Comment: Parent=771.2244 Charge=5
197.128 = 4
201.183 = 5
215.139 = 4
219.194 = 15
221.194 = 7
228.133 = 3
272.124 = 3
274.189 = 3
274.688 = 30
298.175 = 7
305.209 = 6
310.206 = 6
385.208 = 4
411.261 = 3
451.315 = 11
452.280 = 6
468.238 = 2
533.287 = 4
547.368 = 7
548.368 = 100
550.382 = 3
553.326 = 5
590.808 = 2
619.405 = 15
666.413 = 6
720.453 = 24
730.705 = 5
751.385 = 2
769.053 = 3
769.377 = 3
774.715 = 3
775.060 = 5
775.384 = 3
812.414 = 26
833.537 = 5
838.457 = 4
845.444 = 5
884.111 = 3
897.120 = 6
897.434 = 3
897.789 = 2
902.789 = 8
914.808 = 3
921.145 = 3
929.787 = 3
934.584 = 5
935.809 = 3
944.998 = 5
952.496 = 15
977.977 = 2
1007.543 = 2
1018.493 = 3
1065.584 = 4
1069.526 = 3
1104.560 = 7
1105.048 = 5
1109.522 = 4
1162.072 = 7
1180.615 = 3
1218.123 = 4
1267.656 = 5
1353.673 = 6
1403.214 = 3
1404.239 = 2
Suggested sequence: (+304.21)-FTIGDNIDM(+15.99)EK(+304.21)M(+15.99)TANLVDGVLTLTAPK(+304.21)
How sure: 99%
PTMs: an iTRAQ 8-plex tag on the N-terminus, oxidation on M9, an iTRAQ 8-plex tag on K11, oxidation on M12 and an iTRAQ 8-plex tag on K27
Calculated monoisotopic mass: 3851.0828 Da
Precursor mass error: +0.7 ppm
Explained intensity: 62%
Bond coverage: 19 of 26
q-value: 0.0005
Species: Phaeodactylum tricornutum
Order not fixed by the main ion series: G4-D5, M9-K11, M12-A14, N15-L16, D18-G19
Peak labels:
y1: 451.32
y2: 548.37
y2++: 274.69
y3: 619.41
y3++: 310.21
y4: 720.45
y5: 833.54
y6: 934.58
b1: 452.28
b2: 553.33
b3: 666.41
b5: 838.46
b6: 952.50
b7: 1065.58
b8: 1180.62
b11++: 945.00
b14++: 1104.56
b16++: 1218.12
b17++: 1267.66
b19++: 1353.67
b20++: 1403.21
internal-TI-H2O: 197.13
internal-TI: 215.14
internal-NI: 228.13
internal-VDG: 272.12
internal-LVDG: 385.21
whole tag: 305.21

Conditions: The biological material was derived from Phaeodactylum tricornutum. Sample details: material: cells. The protein sample was treated with trypsin for digestion. Instrument | LTQ Orbitrap Velos.